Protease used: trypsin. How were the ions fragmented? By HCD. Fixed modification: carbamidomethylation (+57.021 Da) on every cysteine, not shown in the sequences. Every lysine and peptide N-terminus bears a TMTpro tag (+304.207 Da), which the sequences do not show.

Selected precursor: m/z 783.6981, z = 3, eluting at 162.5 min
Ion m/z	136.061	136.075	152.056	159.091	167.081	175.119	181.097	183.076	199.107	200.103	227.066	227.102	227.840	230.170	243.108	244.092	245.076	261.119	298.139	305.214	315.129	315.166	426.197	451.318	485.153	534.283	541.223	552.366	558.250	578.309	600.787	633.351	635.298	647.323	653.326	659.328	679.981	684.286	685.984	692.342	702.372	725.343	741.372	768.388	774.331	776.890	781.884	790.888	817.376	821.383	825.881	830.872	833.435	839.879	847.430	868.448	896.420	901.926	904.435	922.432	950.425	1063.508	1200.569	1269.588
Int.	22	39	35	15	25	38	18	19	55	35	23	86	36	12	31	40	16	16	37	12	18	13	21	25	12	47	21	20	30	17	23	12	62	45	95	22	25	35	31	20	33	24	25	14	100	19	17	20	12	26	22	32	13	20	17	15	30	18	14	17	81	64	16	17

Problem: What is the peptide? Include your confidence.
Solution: EEEEEIHS(ph)PTLLPEAQN
Estimated confidence: firm, 99%
Other candidates: n/a

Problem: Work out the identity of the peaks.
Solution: 181.097 (int(PT-H2O)); 199.107 (int(PT)); 200.103 (int(AQ)); 227.102 (int(PE)); 243.108 (y2-H2O); 244.092 (y2-NH3); 261.119 (y2); 298.139 (int(PEA)); 305.214 (tag ion); 315.129 (y3-NH3); 426.197 (int(PEAQ)); 541.223 (y5-NH3); 558.250 (y5); 600.787 (b7++); 635.298 (b8-H3PO4++); 653.326 (y6-H2O); 684.286 (b8++); 692.342 (b3); 774.331 (b10-H2O++); 790.888 (b11-H3PO4++); 821.383 (b4); 830.872 (b11-H2O++); 839.879 (b11++); 847.430 (b12-H3PO4++); 896.420 (b12++); 922.432 (a5); 950.425 (b5); 1063.508 (b6); 1200.569 (b7); 1269.588 (b8-H3PO4)

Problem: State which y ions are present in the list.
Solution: y2 and y5.

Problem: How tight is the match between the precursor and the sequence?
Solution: -0.9 ppm, based on a calculated m/z of 783.6988.

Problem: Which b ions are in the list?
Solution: b3, b4, b5, b6, b7, b8, b11 and b12.